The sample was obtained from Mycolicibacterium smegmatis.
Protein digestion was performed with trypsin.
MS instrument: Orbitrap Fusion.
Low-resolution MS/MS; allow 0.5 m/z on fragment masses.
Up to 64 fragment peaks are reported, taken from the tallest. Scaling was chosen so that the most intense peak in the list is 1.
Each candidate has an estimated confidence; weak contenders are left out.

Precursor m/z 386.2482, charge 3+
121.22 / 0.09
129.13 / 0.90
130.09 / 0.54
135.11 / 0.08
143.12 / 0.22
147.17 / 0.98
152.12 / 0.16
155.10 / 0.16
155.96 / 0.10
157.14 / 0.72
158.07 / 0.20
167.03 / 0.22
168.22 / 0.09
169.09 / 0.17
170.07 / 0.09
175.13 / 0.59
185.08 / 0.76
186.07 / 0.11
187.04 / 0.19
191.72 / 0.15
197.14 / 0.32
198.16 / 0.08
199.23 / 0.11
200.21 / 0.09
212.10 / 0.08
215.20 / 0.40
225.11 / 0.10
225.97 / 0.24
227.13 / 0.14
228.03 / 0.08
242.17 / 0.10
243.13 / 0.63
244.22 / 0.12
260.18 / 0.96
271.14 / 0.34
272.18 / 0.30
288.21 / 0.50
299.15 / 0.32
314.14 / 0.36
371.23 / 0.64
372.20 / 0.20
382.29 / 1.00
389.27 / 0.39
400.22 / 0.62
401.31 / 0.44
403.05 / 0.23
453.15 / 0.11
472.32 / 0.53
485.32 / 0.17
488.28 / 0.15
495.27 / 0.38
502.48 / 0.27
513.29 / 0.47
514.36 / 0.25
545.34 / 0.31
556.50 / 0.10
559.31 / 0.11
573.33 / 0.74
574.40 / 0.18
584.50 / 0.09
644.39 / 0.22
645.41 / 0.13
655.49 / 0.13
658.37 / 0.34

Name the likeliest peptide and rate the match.
KGLTLAALELK
ID confidence: 99%

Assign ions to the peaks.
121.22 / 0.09 none
129.13 / 0.90 none
130.09 / 0.54 none
135.11 / 0.08 none
143.12 / 0.22 none
147.17 / 0.98 y1
152.12 / 0.16 none
155.10 / 0.16 none
155.96 / 0.10 none
157.14 / 0.72 none
158.07 / 0.20 none
167.03 / 0.22 none
168.22 / 0.09 none
169.09 / 0.17 b2-NH3
170.07 / 0.09 none
175.13 / 0.59 none
185.08 / 0.76 none
186.07 / 0.11 none
187.04 / 0.19 none
191.72 / 0.15 none
197.14 / 0.32 none
198.16 / 0.08 none
199.23 / 0.11 none
200.21 / 0.09 none
212.10 / 0.08 none
215.20 / 0.40 none
225.11 / 0.10 none
225.97 / 0.24 none
227.13 / 0.14 none
228.03 / 0.08 none
242.17 / 0.10 y2-H2O
243.13 / 0.63 none
244.22 / 0.12 none
260.18 / 0.96 y2
271.14 / 0.34 a3
272.18 / 0.30 none
288.21 / 0.50 none
299.15 / 0.32 b3
314.14 / 0.36 none
371.23 / 0.64 none
372.20 / 0.20 none
382.29 / 1.00 none
389.27 / 0.39 y3
400.22 / 0.62 b4
401.31 / 0.44 none
403.05 / 0.23 none
453.15 / 0.11 none
472.32 / 0.53 none
485.32 / 0.17 none
488.28 / 0.15 none
495.27 / 0.38 none
502.48 / 0.27 none
513.29 / 0.47 b5
514.36 / 0.25 none
545.34 / 0.31 none
556.50 / 0.10 none
559.31 / 0.11 none
573.33 / 0.74 y5
574.40 / 0.18 y5+i
584.50 / 0.09 none
644.39 / 0.22 y6
645.41 / 0.13 none
655.49 / 0.13 none
658.37 / 0.34 none

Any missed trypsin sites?
1 skipped, after K1.